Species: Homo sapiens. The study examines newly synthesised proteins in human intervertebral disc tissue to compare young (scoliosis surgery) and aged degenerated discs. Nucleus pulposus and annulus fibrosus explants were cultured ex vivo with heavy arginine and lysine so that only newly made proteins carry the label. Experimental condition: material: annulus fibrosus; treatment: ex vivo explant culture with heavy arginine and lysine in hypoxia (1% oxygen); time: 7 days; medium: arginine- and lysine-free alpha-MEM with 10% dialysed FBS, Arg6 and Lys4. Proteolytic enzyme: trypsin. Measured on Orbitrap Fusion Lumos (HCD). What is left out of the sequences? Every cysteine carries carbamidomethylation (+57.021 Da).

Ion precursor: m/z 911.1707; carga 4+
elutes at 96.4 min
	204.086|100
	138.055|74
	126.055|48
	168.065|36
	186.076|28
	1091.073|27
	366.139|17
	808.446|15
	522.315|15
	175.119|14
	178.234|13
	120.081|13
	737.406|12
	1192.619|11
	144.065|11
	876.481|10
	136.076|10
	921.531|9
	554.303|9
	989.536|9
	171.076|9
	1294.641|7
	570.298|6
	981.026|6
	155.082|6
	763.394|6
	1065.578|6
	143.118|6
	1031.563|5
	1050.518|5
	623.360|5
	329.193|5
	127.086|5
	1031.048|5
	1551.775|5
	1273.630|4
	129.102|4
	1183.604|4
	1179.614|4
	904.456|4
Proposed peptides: no reliable match